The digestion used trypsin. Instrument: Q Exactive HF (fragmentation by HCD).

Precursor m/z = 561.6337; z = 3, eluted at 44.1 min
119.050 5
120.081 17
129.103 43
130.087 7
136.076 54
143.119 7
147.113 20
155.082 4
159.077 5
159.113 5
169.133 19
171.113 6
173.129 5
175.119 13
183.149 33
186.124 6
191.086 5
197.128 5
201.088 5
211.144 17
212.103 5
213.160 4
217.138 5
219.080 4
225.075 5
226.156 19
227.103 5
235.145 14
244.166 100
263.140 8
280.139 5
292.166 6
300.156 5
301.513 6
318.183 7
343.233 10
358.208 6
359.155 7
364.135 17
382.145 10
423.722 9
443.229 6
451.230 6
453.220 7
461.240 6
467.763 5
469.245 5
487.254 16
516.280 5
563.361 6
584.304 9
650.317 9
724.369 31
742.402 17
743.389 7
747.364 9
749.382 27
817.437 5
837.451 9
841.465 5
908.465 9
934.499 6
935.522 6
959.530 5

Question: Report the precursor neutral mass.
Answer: From (m/z − 1.00728) × 3 we get 1681.879 Da.

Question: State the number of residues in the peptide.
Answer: Residues: 15.

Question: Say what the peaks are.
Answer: 147.113 y1+, 244.166 y2+, 343.233 y3+, 724.369 y6+, 837.451 y7+, 934.499 y8+, 467.763 y8++, 263.140 b2+, 749.382 b7+, 423.722 b8++, 959.530 b9+, 129.103 y1-H2O+, 130.087 y1-NH3+, 226.156 y2-H2O+, 235.145 a2+, 159.077 internal GT, 169.133 internal VP-CO, 183.149 internal PL-CO, 186.124 internal KG, 191.086 internal SM-CO, 197.128 internal VP, 201.088 internal AE, 211.144 internal PL, 219.080 internal SM, 227.103 internal EP, 292.166 internal YK, 358.208 internal KGTA, 359.155 internal GTAE, 364.135 internal YSM-H2O, 382.145 internal YSM, 461.240 internal PLYS, 136.076 imm(Y)

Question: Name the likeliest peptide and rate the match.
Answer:
- VYKGTAEPLYSMVPK - 99%

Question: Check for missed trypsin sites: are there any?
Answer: 1, namely after K3.

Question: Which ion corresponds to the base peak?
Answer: m/z: 244.166 | Ion: y2+ | Description: the last 2 residues (PK), charge 1+

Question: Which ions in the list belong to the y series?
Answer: y1, y2, y3, y6, y7 and y8.

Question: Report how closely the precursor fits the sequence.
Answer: Theoretical m/z = 561.6323, thus error = +2.6 ppm.